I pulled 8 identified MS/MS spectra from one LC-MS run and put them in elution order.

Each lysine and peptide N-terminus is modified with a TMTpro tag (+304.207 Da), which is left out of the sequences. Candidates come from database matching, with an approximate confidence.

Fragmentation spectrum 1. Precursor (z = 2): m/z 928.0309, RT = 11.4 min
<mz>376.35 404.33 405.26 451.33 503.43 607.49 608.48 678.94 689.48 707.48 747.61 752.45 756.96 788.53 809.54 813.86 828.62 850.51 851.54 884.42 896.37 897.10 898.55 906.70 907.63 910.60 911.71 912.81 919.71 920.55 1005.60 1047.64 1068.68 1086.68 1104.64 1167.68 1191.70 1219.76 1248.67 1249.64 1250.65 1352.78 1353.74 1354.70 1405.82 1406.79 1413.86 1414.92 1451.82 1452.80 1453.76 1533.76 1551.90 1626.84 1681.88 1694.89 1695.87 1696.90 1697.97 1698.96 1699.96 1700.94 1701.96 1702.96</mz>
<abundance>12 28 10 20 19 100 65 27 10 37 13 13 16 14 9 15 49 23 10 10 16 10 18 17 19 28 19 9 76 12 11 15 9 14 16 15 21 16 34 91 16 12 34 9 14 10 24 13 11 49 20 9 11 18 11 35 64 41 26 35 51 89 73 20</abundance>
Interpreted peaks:
* 607.49 = y(2)+
* 1248.67 = b(8)+
* 404.33 = b(1)+
* 503.43 = b(2)+
* 788.53 = b(4)+
* 376.35 = a(1)+
* 1352.78 = y(8)+
* 1451.82 = y(9)+
* 405.26 = b(1)+ 13C
* 689.48 = b(3)+
* 809.54 = y(4)+
Top candidate: VVWVEESDKR (99%)
Theoretical neutral mass: 1854.0496 Da | Error: -1.3 ppm | Protein's organism: Homo sapiens | Measured neutral mass: 1854.047 Da

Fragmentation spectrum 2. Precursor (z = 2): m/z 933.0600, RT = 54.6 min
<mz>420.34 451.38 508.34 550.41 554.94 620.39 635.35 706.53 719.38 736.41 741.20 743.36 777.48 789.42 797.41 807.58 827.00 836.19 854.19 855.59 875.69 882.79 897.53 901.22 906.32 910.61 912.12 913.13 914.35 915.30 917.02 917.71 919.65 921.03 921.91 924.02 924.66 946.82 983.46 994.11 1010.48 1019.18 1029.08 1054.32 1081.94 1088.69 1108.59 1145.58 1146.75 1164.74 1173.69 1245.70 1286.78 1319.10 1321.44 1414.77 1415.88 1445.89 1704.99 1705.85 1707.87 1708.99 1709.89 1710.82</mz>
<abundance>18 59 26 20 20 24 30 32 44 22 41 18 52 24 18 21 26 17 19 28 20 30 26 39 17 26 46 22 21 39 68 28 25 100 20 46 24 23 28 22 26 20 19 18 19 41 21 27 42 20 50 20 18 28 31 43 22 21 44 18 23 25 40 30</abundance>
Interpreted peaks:
* 451.38 = y(1)+
* 777.48 = b(6)+
* 924.02 = parent-H2O++
* 1414.77 = b(12)+
* 1088.69 = y(7)+
* 706.53 = b(5)+
* 635.35 = b(4)+
* 789.42 = y(4)-H2O+
* 1415.88 = b(12)+ 13C
* 736.41 = y(3)+
* 807.58 = y(4)+
* 550.41 = y(2)+
Top candidate: ASTAAAPLAAWVK (99%)
Theoretical neutral mass: 1864.1068 Da | Error: -0.7 ppm | Protein's organism: Homo sapiens | Measured neutral mass: 1864.105 Da

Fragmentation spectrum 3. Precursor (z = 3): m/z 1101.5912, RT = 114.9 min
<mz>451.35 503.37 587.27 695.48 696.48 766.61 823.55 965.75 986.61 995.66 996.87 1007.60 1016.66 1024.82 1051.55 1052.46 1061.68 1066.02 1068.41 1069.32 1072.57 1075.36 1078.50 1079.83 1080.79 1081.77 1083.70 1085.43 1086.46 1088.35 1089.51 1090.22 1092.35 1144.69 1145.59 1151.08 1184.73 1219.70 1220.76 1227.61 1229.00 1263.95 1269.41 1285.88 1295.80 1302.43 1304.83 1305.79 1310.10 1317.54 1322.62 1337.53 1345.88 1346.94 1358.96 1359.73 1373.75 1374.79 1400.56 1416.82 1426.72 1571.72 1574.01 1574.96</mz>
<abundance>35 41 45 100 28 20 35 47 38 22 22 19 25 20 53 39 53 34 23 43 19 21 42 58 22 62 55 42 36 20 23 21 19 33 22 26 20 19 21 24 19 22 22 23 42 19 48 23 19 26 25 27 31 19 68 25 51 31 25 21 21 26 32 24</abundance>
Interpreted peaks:
* 695.48 = y(3)+
* 1079.83 = y(20)++
* 1051.55 = y(19)++
* 1373.75 = b(11)+
* 1304.83 = b(25)++
* 965.75 = y(17)++
* 1295.80 = b(25)-H2O++
* 503.37 = b(2)+
* 986.61 = y(6)+
* 451.35 = y(1)+
* 823.55 = y(5)+
* 1144.69 = b(8)+
* 1574.01 = y(13)+
* 1374.79 = b(11)+ 13C
* 696.48 = y(3)+ 13C
* 1016.66 = b(7)+
* 1400.56 = y(26)++
* 1574.96 = y(13)+ 13C
* 1269.41 = b(24)++
* 1145.59 = b(8)+ 13C
* 1426.72 = b(27)++
* 766.61 = y(4)+
* 1184.73 = b(9)-NH3+ or y(22)-H2O++
Top candidate: VVPGFIVQGGDPTGTGSGGESIYGAPFK (90%)
Theoretical neutral mass: 3301.7480 Da | Error: +1.1 ppm | Protein's organism: Homo sapiens | Measured neutral mass: 3301.752 Da

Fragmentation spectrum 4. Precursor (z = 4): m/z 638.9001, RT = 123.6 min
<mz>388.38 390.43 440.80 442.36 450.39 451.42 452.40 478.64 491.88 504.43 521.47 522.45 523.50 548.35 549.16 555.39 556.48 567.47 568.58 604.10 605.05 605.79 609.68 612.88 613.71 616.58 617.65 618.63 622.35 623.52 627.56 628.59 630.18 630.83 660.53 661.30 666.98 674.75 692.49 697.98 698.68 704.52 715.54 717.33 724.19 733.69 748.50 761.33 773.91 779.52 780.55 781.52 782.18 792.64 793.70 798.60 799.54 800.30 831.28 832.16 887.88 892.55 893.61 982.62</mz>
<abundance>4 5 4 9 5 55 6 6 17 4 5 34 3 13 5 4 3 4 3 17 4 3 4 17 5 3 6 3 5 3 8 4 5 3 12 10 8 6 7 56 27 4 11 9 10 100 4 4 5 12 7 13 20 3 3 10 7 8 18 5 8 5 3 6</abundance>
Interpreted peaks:
* 831.28 = b(10)++
* 604.10 = b(6)++
* 781.52 = b(9)++
* 660.53 = b(7)++
* 779.52 = y(7)+
* 442.36 = y(4)+
* 717.33 = y(17)+++ or b(8)++
* 887.88 = b(11)++
* 666.98 = b(13)+++
* 780.55 = y(7)+ 13C
* 773.91 = y(14)++
* 892.55 = y(8)+
* 555.39 = y(5)+
* 893.61 = y(8)+ 13C
Top candidate: VIKGAEILEVLHSLPAVR (99%)
Theoretical neutral mass: 2551.5711 Da | Error: +0.1 ppm | Protein's organism: Homo sapiens | Measured neutral mass: 2551.571 Da

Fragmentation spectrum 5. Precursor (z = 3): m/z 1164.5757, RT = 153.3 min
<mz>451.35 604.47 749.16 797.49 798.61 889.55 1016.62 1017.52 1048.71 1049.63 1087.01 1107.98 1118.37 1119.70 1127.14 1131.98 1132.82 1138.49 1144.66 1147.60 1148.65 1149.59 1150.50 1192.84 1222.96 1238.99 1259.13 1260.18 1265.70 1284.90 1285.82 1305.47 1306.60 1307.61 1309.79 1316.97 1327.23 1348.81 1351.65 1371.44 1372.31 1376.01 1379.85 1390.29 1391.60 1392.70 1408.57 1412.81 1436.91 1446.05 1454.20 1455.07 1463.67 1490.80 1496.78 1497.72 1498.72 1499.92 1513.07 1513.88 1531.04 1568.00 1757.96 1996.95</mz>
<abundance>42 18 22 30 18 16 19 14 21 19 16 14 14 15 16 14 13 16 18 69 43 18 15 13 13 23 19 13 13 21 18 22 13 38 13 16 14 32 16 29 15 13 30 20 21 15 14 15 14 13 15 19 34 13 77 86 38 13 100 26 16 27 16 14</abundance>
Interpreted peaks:
* 1497.72 = y(13)+ 13C
* 1496.78 = y(13)+
* 1147.60 = b(7)+
* 1148.65 = b(7)+ 13C
* 451.35 = b(5)++
* 797.49 = y(7)+
* 1238.99 = y(22)++
* 749.16 = y(13)++
* 1391.60 = b(9)+
* 1016.62 = b(6)+
* 604.47 = b(2)+
* 1351.65 = y(24)-H2O++
* 1392.70 = b(9)+ 13C
* 1017.52 = b(6)+ 13C
Top candidate: LWPAEDMPFTESGMVPDILFNPHGFPSR (90%)
Theoretical neutral mass: 3490.7015 Da | Error: +1.1 ppm | Protein's organism: Homo sapiens | Measured neutral mass: 3490.705 Da

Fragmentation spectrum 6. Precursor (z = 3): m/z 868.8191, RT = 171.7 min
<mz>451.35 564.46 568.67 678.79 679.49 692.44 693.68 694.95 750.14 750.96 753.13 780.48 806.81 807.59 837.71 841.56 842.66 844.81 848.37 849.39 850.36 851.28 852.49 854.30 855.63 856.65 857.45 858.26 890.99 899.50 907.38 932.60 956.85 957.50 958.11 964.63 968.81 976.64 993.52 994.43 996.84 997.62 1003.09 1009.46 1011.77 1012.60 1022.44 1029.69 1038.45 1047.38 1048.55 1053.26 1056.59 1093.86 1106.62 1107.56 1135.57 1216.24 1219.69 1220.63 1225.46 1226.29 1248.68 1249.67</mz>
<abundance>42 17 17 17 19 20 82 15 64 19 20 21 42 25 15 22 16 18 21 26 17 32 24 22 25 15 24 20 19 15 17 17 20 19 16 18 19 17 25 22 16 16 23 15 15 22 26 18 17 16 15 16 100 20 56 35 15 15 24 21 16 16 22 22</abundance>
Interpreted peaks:
* 1056.59 = b(16)-H2O++ or b(16)-NH3++
* 693.68 = b(9)++
* 750.14 = b(10)++
* 1106.62 = y(10)+
* 806.81 = b(11)++
* 1107.56 = y(10)+ 13C
* 993.52 = y(9)+
* 1219.69 = y(11)+
* 1248.68 = b(8)+
* 1220.63 = y(11)+ 13C
* 780.48 = b(4)+
* 692.44 = y(6)+
* 1093.86 = b(17)++
* 899.50 = b(13)++
Top candidate: QSLFLELLHILSVDSEGFPR (99%)
Theoretical neutral mass: 2603.4284 Da | Error: +2.7 ppm | Protein's organism: Homo sapiens | Measured neutral mass: 2603.435 Da

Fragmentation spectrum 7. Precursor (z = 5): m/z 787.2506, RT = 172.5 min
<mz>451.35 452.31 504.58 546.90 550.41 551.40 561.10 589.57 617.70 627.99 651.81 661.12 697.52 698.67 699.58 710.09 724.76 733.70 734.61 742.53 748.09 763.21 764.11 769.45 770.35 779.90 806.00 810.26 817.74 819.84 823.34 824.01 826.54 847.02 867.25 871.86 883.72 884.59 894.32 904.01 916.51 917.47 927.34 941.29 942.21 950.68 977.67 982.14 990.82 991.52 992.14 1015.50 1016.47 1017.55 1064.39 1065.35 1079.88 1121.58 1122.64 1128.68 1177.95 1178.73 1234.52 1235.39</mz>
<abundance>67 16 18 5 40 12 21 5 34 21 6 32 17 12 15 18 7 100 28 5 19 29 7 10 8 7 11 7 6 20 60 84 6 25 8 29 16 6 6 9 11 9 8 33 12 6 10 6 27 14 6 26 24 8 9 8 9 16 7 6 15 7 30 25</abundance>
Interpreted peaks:
* 733.70 = y(10)++
* 451.35 = y(1)+
* 550.41 = y(2)+
* 617.70 = b(8)++
* 941.29 = b(13)++
* 1234.52 = b(18)++
* 763.21 = b(10)++
* 990.82 = b(14)++
* 561.10 = b(7)++
* 819.84 = b(11)++
* 504.58 = b(6)++
* 697.52 = y(3)+
* 883.72 = b(12)++
* 1121.58 = b(16)++
* 452.31 = y(1)+ 13C
* 1177.95 = b(17)++
* 551.40 = y(2)+ 13C
* 1064.39 = b(15)++ or y(24)+++
* 826.54 = y(4)+
* 742.53 = b(4)+
Top candidate: LPINHQIIYQLQDVFNLLPDVSLQEFVK (99%)
Theoretical neutral mass: 3931.2108 Da | Error: +1.5 ppm | Protein's organism: Homo sapiens | Measured neutral mass: 3931.217 Da

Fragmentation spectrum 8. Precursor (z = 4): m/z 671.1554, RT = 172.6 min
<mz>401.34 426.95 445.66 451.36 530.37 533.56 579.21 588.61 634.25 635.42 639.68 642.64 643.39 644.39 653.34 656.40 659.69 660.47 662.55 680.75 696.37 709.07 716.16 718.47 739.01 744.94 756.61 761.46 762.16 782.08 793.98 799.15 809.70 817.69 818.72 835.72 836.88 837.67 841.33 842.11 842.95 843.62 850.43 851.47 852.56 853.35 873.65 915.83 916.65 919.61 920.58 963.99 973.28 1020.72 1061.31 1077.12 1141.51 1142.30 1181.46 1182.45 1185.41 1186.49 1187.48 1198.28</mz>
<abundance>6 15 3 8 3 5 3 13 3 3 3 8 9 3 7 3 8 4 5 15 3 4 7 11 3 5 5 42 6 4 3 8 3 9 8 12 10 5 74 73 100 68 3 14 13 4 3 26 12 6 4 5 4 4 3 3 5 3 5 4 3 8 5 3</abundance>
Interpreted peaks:
* 761.46 = b(13)+++
* 915.83 = y(14)++
* 680.75 = b(11)+++
* 426.95 = b(2)++
* 588.61 = b(9)+++
* 718.47 = b(12)+++
* 817.69 = b(8)++
* 643.39 = y(5)+
* 401.34 = y(3)+
* 919.61 = y(7)+
* 756.61 = y(6)+
* 973.28 = y(15)++
* 530.37 = y(4)+
* 644.39 = y(5)+ 13C
Top candidate: KDNVIRLWEYLLELLR (99%)
Theoretical neutral mass: 2680.5925 Da | Error: -0.0 ppm | Protein's organism: Homo sapiens | Measured neutral mass: 2680.592 Da

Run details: Biological source: Homo sapiens. Experimental condition: strain: HEK293T; material: cultured cells; extract: AHA-labelled newly synthesized proteins, streptavidin enrichment. Peptides were generated by digestion with trypsin. Which instrument and fragmentation? Orbitrap Fusion Lumos and CID. Expect fragment mass errors of up to 0.5 m/z.